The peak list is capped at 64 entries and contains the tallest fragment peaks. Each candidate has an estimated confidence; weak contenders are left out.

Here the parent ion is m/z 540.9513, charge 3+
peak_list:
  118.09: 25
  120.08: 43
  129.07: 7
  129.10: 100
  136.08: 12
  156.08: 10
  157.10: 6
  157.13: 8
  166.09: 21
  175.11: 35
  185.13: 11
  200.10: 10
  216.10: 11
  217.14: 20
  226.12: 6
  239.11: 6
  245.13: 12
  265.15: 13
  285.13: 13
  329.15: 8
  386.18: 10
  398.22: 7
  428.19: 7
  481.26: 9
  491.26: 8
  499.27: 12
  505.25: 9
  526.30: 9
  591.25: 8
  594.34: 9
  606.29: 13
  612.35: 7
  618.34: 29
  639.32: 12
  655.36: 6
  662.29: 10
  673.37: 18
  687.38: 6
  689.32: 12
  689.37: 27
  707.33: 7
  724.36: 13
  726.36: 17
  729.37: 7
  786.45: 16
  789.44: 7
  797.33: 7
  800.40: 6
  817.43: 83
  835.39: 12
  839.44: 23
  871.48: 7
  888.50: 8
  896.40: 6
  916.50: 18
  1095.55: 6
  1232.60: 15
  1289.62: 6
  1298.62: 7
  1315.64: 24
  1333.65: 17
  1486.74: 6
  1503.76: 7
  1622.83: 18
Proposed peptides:
#1 TNKFDTQLFHTIGV - firm, 99%
Molecular formula: C74H113N19O22; Precursor mass error: +0.8 ppm; Matched intensity: 36%; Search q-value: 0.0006; From protein: Ras-related protein Rab-9A (RAB9A, P51151); Protein's organism: Homo sapiens; Precursor neutral mass: 1619.832 Da; Order taken from the database: T1-N2
Peak identities: 118.09: y1; 175.11: y2; 526.30: y5; 673.37: y6; 786.45: y7; 639.32: y11 2+; 216.10: b2; 491.26: b4; 606.29: b5; 707.33: b6; 835.39: b7; 1095.55: b9; 1232.60: b10; 1333.65: b11; 1503.76: b13; 157.10: y2-H2O; 655.36: y6-H2O; 689.32: b6-H2O; 1315.64: b11-H2O; 1486.74: b13-NH3; 386.18: internal-FHT; 398.22: internal-LFH; 499.27: internal-LFHT; 120.08: immonium F

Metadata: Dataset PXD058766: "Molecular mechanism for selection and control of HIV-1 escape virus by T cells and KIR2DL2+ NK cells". The study covers Homo sapiens and Human immunodeficiency virus 1. Sample conditions: strain: CD4.221-C*12:02; material: B lymphoblastoid cells; treatment: HIV-1 NL4-3 PolV472A infection; genotype: virus Pol V472A mutant; time: 3 days post infection; extract: HLA class I peptides (W6/32 immunoprecipitation); fraction: even fraction pool. Which protease was used? None; the peptides were measured undigested. Source instrument: Q Exactive HF.